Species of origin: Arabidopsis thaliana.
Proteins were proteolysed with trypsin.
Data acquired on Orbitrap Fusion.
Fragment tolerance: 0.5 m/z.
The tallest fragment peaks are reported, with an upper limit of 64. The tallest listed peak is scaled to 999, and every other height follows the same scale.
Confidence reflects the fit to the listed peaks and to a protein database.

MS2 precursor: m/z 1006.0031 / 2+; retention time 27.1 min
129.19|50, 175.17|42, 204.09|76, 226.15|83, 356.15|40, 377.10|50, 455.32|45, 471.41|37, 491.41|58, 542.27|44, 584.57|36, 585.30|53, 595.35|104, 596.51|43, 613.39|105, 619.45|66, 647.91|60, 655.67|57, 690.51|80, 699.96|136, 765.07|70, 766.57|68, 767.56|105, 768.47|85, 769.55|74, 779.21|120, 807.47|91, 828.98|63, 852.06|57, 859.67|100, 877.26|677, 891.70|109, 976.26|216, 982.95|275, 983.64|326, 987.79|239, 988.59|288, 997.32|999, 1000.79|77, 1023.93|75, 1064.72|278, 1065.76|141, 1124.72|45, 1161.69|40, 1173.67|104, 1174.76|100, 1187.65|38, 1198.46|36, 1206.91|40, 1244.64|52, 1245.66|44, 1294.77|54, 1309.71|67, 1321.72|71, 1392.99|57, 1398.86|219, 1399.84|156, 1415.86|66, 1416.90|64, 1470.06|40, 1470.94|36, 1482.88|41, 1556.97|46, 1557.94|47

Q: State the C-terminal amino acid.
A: K, that is, lysine.

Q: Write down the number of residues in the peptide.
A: Its length is 19 residues.

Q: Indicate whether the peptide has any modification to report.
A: No.

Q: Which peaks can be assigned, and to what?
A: y4 491.41, y5 619.45, y6 690.51, y11 1173.67, y13 1398.86, y13^2+ 699.96, y14 1470.06, y15 1556.97, y15^2+ 779.21, y17^2+ 877.26, b3 356.15, b4 455.32, b5 542.27, b6 613.39, b13 1321.72, b14 1392.99, y1-H2O 129.19, b6-H2O 595.35, b17-H2O^2+ 859.67, a6 585.30, precursor-H2O^2+ 997.32, b6-H2O M+1 596.51, y13 M+1 1399.84, y14 M+1 1470.94, y15 M+1 1557.94

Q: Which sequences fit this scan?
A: EEPVSAPKPDATVAQNTEK, probability 0.99

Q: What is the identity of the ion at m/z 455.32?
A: The ion b4 accounts for m/z 455.32: the first 4 residues (EEPV), charge 1+.

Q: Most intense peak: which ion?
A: m/z 997.32 is assigned as precursor-H2O^2+, that is, the whole peptide after loss of water.